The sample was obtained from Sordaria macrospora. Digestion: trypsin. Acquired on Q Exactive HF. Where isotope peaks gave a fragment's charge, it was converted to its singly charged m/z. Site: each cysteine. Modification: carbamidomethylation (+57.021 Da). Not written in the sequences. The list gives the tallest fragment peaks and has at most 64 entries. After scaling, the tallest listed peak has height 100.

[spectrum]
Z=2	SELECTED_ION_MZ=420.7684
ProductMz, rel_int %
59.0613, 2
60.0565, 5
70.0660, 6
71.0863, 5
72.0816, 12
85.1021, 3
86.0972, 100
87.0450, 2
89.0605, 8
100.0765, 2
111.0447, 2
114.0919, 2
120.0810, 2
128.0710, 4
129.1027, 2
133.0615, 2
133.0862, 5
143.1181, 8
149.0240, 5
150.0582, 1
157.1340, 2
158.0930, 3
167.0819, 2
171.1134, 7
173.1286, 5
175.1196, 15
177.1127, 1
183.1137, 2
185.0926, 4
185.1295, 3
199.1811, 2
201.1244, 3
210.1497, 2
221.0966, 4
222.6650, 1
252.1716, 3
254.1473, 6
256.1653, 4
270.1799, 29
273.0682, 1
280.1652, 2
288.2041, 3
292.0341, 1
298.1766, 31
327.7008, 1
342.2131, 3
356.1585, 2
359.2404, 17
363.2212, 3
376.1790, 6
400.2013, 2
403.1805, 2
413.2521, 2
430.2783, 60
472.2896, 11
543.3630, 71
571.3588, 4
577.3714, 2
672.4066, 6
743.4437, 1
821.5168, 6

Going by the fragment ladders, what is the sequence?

The precursor appears at m/z 420.7684 with charge 2+; its neutral mass is 839.522 Da.

y series, C-terminal end first, starting from the mass of water plus a proton (19.018):
y1 175.1196: +156.1018 = R
y2 288.2041: +113.0845 = L/I
y3 359.2404: +71.0363 = A
y4 430.2783: +71.0379 = A
y5 543.3630: +113.0847 = L/I
From the last y ion to the whole peptide (MH+): 297.17 = a stretch that the mass alone does not identify

From a start of one proton (1.007), the b ions read from the N-terminal end:
b1 128.0710: +127.0637 = V with the terminal +27.99
b2 185.0926: +57.0216 = G
b3 298.1766: +113.0840 = L/I

For the matched peptide, [+27.9949]-VGLLAALR, the calculated mass is 839.523 Da. Note that the steps do not separate L from I.

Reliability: 90%
Marked peaks: imm. L/I (86.0972), y5 (543.3630), y4 (430.2783), b3 (298.1766), a3 (270.1799), y3 (359.2404), y1 (175.1196), imm. V (72.0816), internal GL-CO (143.1181), internal GL (171.1134), b1 (128.0710), internal LAA (256.1653), b2 (185.0926), y2 (288.2041), y3-NH3 (342.2131), y1-NH3 (158.0930), internal LA (185.1295), a1 (100.0765), internal LA-CO (157.1340), b3-H2O (280.1652), b2-H2O (167.0819), y4-NH3 (413.2521)